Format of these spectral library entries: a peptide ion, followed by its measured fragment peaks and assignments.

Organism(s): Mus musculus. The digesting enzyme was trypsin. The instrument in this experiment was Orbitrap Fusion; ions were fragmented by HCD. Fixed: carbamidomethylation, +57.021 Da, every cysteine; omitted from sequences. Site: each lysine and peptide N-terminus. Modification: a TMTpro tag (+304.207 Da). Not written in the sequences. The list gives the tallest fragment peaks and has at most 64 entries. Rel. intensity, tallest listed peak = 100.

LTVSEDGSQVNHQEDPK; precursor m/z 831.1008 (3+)
106.082 7
108.007 8
110.071 33 Imm-H
124.858 9
135.530 10
136.076 11
138.470 9
142.965 8
146.514 9
147.037 9
149.477 11
149.505 10
149.513 11
149.523 13
149.532 17
149.542 19
149.550 44
149.561 100
149.571 68
149.581 46
149.590 22
149.599 16
149.609 10
149.616 11
149.645 9
173.221 10
173.499 32
192.310 11
213.466 11
217.010 10
228.135 43
230.171 20
232.352 11
305.216 30 tag ion
341.389 11
368.442 11
451.321 42 y1
519.350 17 b2
529.283 14 y6 2+
546.930 12
548.375 91 y2
573.072 12
586.305 20 y7 2+
618.416 15 b3
622.385 23
628.672 14
663.401 17 y3
693.424 28
764.464 19
773.828 14
825.434 19 precursor-NH3 3+
920.501 14 y5
963.955 17 b15-NH3 2+
972.473 34 b15 2+
1086.575 15
1286.657 14
1499.771 24
1500.767 38
1501.772 41
1504.768 25
1506.783 59
1542.468 14
1579.654 15
1579.875 15
Confidence in the match: 99%

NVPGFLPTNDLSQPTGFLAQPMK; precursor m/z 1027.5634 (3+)
107.358 3
108.438 3
108.954 3
118.070 3
120.081 6 Imm-F
121.904 3
148.828 4
155.082 5 PG internal
173.498 77
193.236 4
194.001 4
204.087 4
256.130 10 PTG internal
278.173 5
321.921 5
340.214 5 y3 2+
350.010 5
362.155 5
375.203 14
403.198 10 PTGF internal
419.260 19 b1
420.970 5
428.178 25 PTND internal
451.322 25 y1
476.539 5
476.697 5
476.845 6
476.960 6
477.006 7
477.042 8
490.334 11 a2
516.282 10 PTGFL internal
518.329 44 b2
541.266 6 PTNDL internal
548.375 6
582.363 9 y2
679.416 100 y3
756.358 6
789.466 7 y4-H2O
790.449 12 y4-NH3
804.510 5
807.475 9 y4
819.472 43 b5
843.476 7
878.510 14 y5
932.555 65 b6
991.601 9 y6
1393.784 12 y10
Confidence in the match: 99%

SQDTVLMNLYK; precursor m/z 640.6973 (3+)
104.053 14 Imm-M
120.081 27
136.076 9 Imm-Y
159.092 21
173.501 40
175.119 18
199.072 5
200.140 11 NL-CO internal
217.137 8
228.135 6 NL internal
230.171 15
233.129 8
233.181 8
246.091 13 MN internal
305.216 15 tag ion
351.175 6
359.176 9 LMN internal
359.690 27
368.695 17
369.263 12
388.289 8
390.306 10
404.231 6
408.722 6
409.225 34
418.229 9
418.301 31
450.321 8
451.322 89 y1
474.769 6
516.348 7
520.308 9 b2
530.346 30
531.386 25
581.360 7
613.384 8
614.386 87 y2
635.335 35 b3
652.307 12
653.854 7
685.459 12
692.354 6
718.372 43 b4-H2O
727.471 12 y3
729.353 5
736.383 68 b4
737.519 13
757.350 6
763.338 6
807.454 13 a5
817.442 9 b5-H2O
824.488 6 y4-NH3
834.451 7
835.451 100 b5
841.513 14 y4
860.378 8
940.397 8
948.536 49 b6
1079.573 6 b7
1117.679 16
1118.679 28
1122.689 18
1124.696 30
1193.618 5 b8
Confidence in the match: 99%

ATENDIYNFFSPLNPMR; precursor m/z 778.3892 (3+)
102.055 5 Imm-E
120.081 19 Imm-F
136.076 48 Imm-Y
159.092 7
167.082 4
173.493 14
173.503 38
175.119 12 y1
226.119 4
230.078 4 ND internal
230.171 4
234.124 8
278.114 7 YN internal
305.215 8 tag ion
315.814 4
325.188 7 PLN internal
342.095 4
376.253 13 b1
380.722 5
386.186 11 y3-NH3
390.303 4
403.213 11 y3
418.211 9
418.299 9
432.227 5
451.321 17
452.242 4
476.813 4
476.849 4
477.301 10 b2
517.256 4 y4
522.362 6
535.324 5
549.339 7
606.344 14 b3
630.348 5
644.377 4
651.355 4
677.398 7
686.841 7
700.339 4
720.386 10 b4
727.393 34 y6
760.435 7
764.375 13
814.426 39 y7
834.415 12
835.414 100 b5
861.451 4
866.429 15
879.085 4
894.587 4
933.464 9
947.495 4
948.497 36 b6
961.495 45 y8
1046.551 4
1108.562 23 y9
1111.563 7 b7
1205.583 5 y10-NH3
1213.670 4
1222.606 20 y10
1225.606 8 b8
1385.677 8 y11
Confidence in the match: 99%